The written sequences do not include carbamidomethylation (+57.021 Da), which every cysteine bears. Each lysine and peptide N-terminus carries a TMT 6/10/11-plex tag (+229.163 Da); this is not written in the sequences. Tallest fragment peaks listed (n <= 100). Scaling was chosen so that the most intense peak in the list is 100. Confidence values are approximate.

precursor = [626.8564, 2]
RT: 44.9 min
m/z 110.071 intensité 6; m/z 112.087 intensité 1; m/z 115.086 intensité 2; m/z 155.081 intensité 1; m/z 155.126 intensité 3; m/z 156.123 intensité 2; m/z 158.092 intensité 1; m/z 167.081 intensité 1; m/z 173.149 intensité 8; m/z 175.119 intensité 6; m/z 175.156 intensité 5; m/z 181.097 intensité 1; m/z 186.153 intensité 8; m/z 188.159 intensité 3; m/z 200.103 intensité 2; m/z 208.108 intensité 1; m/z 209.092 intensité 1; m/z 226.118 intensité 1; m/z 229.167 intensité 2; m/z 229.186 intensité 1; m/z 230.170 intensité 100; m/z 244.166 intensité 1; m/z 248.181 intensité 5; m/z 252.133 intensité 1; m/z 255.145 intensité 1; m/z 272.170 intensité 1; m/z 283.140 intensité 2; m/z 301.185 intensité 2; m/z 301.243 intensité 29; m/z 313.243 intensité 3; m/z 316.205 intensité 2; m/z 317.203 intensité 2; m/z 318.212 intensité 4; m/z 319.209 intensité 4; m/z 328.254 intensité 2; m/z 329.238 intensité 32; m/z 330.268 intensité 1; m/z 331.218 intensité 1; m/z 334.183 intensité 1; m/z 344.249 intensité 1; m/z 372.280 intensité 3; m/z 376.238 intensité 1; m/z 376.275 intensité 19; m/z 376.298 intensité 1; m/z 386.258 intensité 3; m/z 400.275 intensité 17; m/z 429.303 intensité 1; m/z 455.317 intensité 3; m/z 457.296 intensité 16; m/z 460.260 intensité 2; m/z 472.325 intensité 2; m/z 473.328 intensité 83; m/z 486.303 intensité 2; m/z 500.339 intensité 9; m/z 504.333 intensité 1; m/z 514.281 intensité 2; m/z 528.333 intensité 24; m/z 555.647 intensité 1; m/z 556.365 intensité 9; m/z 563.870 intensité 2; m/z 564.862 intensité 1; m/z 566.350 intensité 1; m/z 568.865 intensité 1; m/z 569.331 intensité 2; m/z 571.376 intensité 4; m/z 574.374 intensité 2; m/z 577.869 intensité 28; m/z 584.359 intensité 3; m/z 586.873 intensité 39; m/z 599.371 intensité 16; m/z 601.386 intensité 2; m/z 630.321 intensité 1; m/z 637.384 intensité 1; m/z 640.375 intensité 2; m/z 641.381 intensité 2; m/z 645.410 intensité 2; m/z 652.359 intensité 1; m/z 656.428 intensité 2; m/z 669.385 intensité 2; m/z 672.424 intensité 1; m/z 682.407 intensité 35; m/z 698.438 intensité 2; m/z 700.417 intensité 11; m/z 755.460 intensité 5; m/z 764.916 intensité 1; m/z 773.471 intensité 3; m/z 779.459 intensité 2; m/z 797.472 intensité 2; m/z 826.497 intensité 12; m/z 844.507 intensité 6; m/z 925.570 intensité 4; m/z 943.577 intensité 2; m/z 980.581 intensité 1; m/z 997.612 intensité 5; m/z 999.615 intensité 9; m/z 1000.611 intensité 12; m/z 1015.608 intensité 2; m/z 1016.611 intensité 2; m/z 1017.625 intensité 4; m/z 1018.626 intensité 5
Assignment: VAGAAT(ph)PK [secure, 99%]
Modified residues: phosphorylation on T6; Molecular formula: C47[13C]8H96N11[15N]2O17P; Share of listed intensity explained: 65%; Cleavages seen: 7 of 7; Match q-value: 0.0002; Observed mass: 1251.698 Da; Order not fixed by the main ion series: none
Identified fragments: AGA internal = 200.103, intact tag = 230.170, a1 = 301.243, b1 = 329.238, a2 = 372.280, y1 = 376.275, b2 = 400.275, a3 = 429.303, y2-18 = 455.317, b3 = 457.296, y2 = 473.328, a4 = 500.339, b4 = 528.333, y3-98 = 556.365, a5 = 571.376, precursor-98^2+ = 577.869, b5 = 599.371, b6-98 = 682.407, y5-98 = 698.438, y6-98 = 755.460, b7-98 = 779.459, y7-98 = 826.497

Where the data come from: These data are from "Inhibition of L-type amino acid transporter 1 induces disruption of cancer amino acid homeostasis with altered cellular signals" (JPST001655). The sample material stems from Homo sapiens. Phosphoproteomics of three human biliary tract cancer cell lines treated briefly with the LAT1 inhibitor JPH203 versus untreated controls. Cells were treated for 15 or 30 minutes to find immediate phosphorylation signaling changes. Sample conditions: material: biliary tract cancer cells; strain: KKU-100; time: 15 min; extract: Fe(III)-IMAC phosphopeptide enrichment. Protease for the digest: trypsin. The measurements were made on Q Exactive.